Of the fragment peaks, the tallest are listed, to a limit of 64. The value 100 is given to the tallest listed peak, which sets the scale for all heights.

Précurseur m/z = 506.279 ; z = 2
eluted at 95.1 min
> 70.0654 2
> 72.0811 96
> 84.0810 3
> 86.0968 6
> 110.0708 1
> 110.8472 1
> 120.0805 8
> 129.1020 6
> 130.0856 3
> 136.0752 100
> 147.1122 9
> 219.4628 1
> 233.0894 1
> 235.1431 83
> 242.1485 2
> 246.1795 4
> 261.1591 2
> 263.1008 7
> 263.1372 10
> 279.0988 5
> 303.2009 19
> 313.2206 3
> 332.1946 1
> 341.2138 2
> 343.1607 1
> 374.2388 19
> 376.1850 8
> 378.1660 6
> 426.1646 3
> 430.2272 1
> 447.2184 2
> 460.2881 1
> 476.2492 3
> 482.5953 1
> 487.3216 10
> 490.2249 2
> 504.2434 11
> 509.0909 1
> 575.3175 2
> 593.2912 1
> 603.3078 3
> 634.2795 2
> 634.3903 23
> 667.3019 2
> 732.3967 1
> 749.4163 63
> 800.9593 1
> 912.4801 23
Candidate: VYDFLAGVK
Probability: 99%
Elemental formula: C49H74N10O13; Monoisotopic mass: 1010.5437 Da; Intensity explained: 92%; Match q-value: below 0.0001; From protein: Glycerol-3-phosphate dehydrogenase (BATR1942_02250, A0ABM5LUL1); Position in protein: 126-134; Species: Bacillus atrophaeus; Measured neutral mass: 1010.543 Da; Residues the ladder does not order: none
Identified fragments:
> 70.0654 2 n/a
> 72.0811 96 Imm-V
> 84.0810 3 Imm-K-NH3
> 86.0968 6 Imm-L/I
> 110.0708 1 n/a
> 110.8472 1 n/a
> 120.0805 8 Imm-F
> 129.1020 6 y1-H2O
> 130.0856 3 y1-NH3
> 136.0752 100 Imm-Y
> 147.1122 9 y1
> 219.4628 1 n/a
> 233.0894 1 n/a
> 235.1431 83 a2
> 242.1485 2 internal LAG
> 246.1795 4 y2
> 261.1591 2 internal FL
> 263.1008 7 internal DF
> 263.1372 10 b2
> 279.0988 5 internal YD
> 303.2009 19 y3
> 313.2206 3 n/a
> 332.1946 1 internal FLA
> 341.2138 2 n/a
> 343.1607 1 n/a
> 374.2388 19 y4
> 376.1850 8 internal DFL
> 378.1660 6 b3
> 426.1646 3 internal YDF
> 430.2272 1 n/a
> 447.2184 2 internal DFLA
> 460.2881 1 n/a
> 476.2492 3 n/a
> 482.5953 1 n/a
> 487.3216 10 y5
> 490.2249 2 n/a
> 504.2434 11 n/a
> 509.0909 1 n/a
> 575.3175 2 n/a
> 593.2912 1 n/a
> 603.3078 3 n/a
> 634.2795 2 n/a
> 634.3903 23 y6
> 667.3019 2 n/a
> 732.3967 1 y7-NH3
> 749.4163 63 y7
> 800.9593 1 n/a
> 912.4801 23 y8

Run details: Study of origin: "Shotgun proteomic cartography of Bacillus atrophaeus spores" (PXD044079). Sample organism: Bacillus atrophaeus ATCC 9372. Sample conditions: strain: ATCC 9372; material: spores; extract: SDS-PAGE single band, trypsin digest. Cleavage enzyme: trypsin. Data acquired on Q Exactive HF.